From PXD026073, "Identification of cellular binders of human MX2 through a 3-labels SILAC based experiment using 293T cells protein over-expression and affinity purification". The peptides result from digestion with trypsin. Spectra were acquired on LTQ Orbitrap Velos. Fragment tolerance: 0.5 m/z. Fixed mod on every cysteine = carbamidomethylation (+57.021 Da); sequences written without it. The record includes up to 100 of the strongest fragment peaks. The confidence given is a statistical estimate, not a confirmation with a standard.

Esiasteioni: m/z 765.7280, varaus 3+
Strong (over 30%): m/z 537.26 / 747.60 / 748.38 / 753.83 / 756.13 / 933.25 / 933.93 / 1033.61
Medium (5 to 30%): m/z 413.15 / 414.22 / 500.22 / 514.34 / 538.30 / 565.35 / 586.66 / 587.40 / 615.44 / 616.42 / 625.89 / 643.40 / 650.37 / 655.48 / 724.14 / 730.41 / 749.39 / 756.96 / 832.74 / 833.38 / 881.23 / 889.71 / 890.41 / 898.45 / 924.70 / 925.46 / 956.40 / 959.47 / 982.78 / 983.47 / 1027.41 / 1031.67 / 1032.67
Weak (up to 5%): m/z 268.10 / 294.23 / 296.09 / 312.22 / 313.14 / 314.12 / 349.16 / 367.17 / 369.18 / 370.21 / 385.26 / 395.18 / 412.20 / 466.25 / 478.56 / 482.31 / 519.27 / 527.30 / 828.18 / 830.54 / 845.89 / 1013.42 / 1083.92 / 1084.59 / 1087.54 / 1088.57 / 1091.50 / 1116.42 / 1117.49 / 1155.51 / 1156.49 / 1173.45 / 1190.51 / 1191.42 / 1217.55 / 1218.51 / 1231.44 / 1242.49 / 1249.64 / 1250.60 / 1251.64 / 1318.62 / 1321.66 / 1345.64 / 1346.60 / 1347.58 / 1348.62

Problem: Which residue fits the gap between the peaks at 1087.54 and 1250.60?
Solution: Difference 163.06, in line with tyrosine (Y) (residue mass 163.06).

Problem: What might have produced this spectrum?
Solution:
* QTTVSNSQQAYQEAFEISK(+4)K(+4) - very strong

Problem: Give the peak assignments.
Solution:
m/z 933.25: y16++
m/z 1033.61: y18++
m/z 889.71: y15++
m/z 924.70: y16-H2O++
m/z 982.78: y17++
m/z 832.74: y14++
m/z 1027.41: b10-H2O
m/z 625.89: y10++
m/z 956.40: b9-H2O
m/z 959.47: y8
m/z 500.22: b5-NH3
m/z 830.54: y7
m/z 1087.54: y9
m/z 1190.51: b11-H2O
m/z 1250.60: y10
m/z 1088.57: y9 M+1
m/z 313.14: b3-H2O
m/z 1191.42: b11-H2O M+1
m/z 1321.66: y11
m/z 1251.64: y10 M+1

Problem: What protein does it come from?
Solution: 14-3-3 protein beta/alpha (YWHAB, P31946), residues 141 to 160.

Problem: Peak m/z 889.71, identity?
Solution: It is y15++ at m/z 889.71: the last 15 residues (NSQQAYQEAFEISKK), charge 2+.